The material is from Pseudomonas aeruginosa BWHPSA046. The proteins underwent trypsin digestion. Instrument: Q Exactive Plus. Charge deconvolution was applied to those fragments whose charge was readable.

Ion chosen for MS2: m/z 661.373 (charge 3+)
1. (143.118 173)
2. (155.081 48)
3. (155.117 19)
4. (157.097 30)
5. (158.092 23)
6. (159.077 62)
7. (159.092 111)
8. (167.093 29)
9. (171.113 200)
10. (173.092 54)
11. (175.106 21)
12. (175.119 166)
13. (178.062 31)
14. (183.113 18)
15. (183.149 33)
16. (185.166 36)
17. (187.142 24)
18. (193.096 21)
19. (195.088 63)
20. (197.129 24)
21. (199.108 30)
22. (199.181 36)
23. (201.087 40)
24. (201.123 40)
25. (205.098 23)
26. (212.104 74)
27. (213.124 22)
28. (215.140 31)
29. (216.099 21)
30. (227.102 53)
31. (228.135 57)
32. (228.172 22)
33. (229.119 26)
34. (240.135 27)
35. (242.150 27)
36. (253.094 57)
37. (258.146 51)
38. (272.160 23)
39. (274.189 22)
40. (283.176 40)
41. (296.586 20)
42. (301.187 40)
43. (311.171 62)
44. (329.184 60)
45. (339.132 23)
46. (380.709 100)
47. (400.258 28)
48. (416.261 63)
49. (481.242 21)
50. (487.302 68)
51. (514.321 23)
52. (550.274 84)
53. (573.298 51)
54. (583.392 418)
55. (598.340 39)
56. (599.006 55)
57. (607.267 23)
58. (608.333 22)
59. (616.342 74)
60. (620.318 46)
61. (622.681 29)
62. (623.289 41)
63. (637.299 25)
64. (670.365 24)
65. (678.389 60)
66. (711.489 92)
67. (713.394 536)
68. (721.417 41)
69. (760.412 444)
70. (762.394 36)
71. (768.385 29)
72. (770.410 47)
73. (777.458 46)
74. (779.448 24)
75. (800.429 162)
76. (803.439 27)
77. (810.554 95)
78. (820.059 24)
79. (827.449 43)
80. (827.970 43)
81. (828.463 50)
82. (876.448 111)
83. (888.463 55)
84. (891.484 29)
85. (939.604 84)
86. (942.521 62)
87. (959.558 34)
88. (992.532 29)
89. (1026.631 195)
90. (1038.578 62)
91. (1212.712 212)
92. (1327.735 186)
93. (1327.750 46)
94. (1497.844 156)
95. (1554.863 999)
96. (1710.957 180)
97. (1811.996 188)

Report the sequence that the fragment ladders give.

Taking the precursor at m/z 661.373 with its charge of 3+, we get a neutral mass of 1981.097 Da.

The y series goes from the C-terminus, and its starting value is water plus a proton (19.018):
y1 175.119: +156.101 = R
y2 274.189: +99.070 = V
y(n) 583.392: +309.203 = a gap, left open
y(n) 711.489: +128.097 = K
y(n) 810.554: +99.065 = V
y(n) 939.604: +129.050 = E
y(n) 1026.631: +87.027 = S
y(n) 1212.712: +186.081 = W
y(n) 1327.735: +115.023 = D
y(n) 1497.844: +170.109 = a gap consistent with A + V, or G + L/I
y(n) 1554.863: +57.019 = G
y(n) 1710.957: +156.094 = a gap consistent with R, or G + V
y(n) 1811.996: +101.039 = T
Gap from the last y ion to MH+: 170.11 = a gap consistent with A + V, or G + L/I

b series, N-terminal end first, starting from the mass of a proton (1.007):
b2 171.113: +170.106 = a gap consistent with A + V, or G + L/I
b3 272.160: +101.047 = T
b4 329.184: +57.024 = G
b(n) 770.410: +441.226 = a gap, left open

From b 329.184, y 1554.863 and the neutral mass: 99.06 = V

What the steps support is <gap 170.106>TGVG<gap 170.109>DWSEVK<gap 309.203>VR; they leave the rest open.

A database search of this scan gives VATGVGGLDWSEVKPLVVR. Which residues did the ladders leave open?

Gap 170.106 -> VA (170.106)
Gap 170.109 -> GL (170.106)
Gap 309.203 -> PLV (309.205)
Its calculated mass is 1981.100 Da, and the precursor gives 1981.097.

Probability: 99%
Fragment matches: {"175.119": "y1+", "274.189": "y2+", "583.392": "y5+", "711.489": "y6+", "810.554": "y7+", "939.604": "y8+", "1026.631": "y9+", "1212.712": "y10+", "1327.735": "y11+", "1497.844": "y13+", "1554.863": "y14+", "1710.957": "y16+", "1811.996": "y17+", "171.113": "b2+", "272.160": "b3+", "329.184": "b4+", "770.410": "b9+", "158.092": "y1-NH3+", "598.340": "y10-NH3++", "311.171": "b4-H2O+", "143.118": "a2+", "301.187": "a4+", "155.081": "int(AT-H2O)", "157.097": "int(GV)", "159.077": "int(TG)", "173.092": "int(AT)", "201.123": "int(LD-CO)", "228.135": "int(GGL)", "228.172": "int(VK)", "229.119": "int(LD)", "240.135": "int(TGV-H2O)", "258.146": "int(TGV)", "159.092": "immonium W"}